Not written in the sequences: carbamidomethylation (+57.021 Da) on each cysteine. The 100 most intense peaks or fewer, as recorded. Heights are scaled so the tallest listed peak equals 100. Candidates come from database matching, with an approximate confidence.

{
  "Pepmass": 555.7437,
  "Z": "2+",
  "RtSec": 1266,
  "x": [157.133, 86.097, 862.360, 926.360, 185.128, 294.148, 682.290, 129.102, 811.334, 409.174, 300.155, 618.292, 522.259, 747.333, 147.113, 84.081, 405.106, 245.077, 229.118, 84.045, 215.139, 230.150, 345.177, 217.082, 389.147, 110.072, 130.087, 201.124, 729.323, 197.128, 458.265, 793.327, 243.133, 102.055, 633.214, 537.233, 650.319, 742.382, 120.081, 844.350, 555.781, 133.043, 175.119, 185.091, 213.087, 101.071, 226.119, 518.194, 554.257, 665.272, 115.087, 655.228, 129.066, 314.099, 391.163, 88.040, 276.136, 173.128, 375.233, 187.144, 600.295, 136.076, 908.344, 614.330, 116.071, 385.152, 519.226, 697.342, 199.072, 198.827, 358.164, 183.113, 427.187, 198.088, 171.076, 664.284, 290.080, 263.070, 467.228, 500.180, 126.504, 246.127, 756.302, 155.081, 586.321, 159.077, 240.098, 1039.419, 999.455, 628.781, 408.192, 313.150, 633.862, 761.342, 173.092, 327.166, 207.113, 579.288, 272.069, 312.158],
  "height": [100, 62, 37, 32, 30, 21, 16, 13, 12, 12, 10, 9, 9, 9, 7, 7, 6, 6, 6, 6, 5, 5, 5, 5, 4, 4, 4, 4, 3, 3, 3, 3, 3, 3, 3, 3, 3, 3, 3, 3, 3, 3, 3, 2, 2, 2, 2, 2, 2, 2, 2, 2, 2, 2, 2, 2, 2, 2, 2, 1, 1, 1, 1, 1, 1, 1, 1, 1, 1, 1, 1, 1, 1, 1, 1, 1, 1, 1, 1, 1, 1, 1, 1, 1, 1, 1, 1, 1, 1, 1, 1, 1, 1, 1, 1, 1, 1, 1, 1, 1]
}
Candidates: {"ALDECLDM[Oxidation]K": "99%"}
Theoretical neutral mass: 1109.4733 Da | Precursor error: -0.4 ppm | Intensity explained: 82% | Bond coverage: 7 of 8 | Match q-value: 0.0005 | Protein's organism: Sordaria macrospora | Observed mass: 1109.473 Da | Peptide ends: one end was not made by the enzyme | Residues the ladder does not order: A1-L2
Peak annotations:
y1	147.113
y2	294.148
y3	409.174
y4	522.259
y5	682.290
y6	811.334
y7	926.360
b2	185.128
b3	300.155
y1-H2O	129.102
y1-NH3	130.087
y2-CH4SO	230.150
y2-H2O	276.136
y3-CH4SO	345.177
y3-H2O	391.163
y5-CH4SO	618.292
y5-H2O	664.284
y6-CH4SO	747.333
y6-H2O	793.327
y7-CH4SO	862.360
y7-H2O	908.344
a2	157.133
int. LD-CO	201.124
int. DE-CO	217.082
int. LD	229.118
int. DE	245.077
int. DM[Oxidation]	263.070
int. EC-H2O	272.069
int. EC	290.080
int. CLD	389.147
int. DEC	405.106
int. LDEC	518.194
Imm-E-H2O	84.045
Imm-K-NH3	84.081
Imm-L/I	86.097
Imm-D	88.040
Imm-E	102.055
Imm-C(cam)	133.043

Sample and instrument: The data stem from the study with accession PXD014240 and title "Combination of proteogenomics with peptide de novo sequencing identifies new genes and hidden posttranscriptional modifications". Species of origin: Sordaria macrospora. Experimental condition: strain: R19027 (wild type); genotype: wild type; genome: PRJNA391581; material: mycelium; time: 7 days; medium: BMM liquid medium; method: trypsin digestion, pH 8. Protease: trypsin.